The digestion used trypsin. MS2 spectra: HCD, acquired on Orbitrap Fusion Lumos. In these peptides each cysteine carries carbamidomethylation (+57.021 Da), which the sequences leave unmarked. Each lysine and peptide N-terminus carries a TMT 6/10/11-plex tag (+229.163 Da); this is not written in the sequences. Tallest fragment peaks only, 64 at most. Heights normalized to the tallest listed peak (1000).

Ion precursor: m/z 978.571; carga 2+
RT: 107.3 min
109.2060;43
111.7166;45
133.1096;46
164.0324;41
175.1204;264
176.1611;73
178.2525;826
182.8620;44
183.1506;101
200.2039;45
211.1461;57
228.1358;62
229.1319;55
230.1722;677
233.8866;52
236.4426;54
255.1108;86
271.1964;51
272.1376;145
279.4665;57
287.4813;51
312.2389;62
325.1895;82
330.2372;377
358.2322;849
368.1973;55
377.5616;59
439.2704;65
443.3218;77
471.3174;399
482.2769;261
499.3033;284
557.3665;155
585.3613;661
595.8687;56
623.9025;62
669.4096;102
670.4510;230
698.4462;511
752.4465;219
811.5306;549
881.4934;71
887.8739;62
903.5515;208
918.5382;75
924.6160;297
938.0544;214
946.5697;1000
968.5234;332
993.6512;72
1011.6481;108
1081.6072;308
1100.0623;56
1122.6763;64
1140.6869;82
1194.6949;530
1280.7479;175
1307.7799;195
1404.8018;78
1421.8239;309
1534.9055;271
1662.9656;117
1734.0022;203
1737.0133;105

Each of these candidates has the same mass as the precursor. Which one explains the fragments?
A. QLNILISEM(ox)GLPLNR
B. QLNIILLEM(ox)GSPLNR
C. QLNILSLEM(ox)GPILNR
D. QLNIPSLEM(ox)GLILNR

Answer: A

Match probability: 99%
Labelled peaks:
y1: 175.1204
y4: 499.3033
y6: 669.4096
b1: 358.2322
b2: 471.3174
b3: 585.3613
b4: 698.4462
b5: 811.5306
b6: 924.6160
b7: 1011.6481
b8: 1140.6869
y2-NH3: 272.1376
y4-NH3: 482.2769
y7-CH4SO: 752.4465
y8-CH4SO: 881.4934
y9-CH4SO: 968.5234
y10-CH4SO: 1081.6072
y11-CH4SO: 1194.6949
y12-CH4SO: 1307.7799
y13-CH4SO: 1421.8239
y14-CH4SO: 1534.9055
b8-H2O: 1122.6763
b10-CH4SO: 1280.7479
a1: 330.2372
a2: 443.3218
a3: 557.3665
a4: 670.4510
precursor-CH4SO++: 946.5697
int LP-CO: 183.1506
int LP: 211.1461
int LN: 228.1358
int PLN: 325.1895
intact tag: 230.1722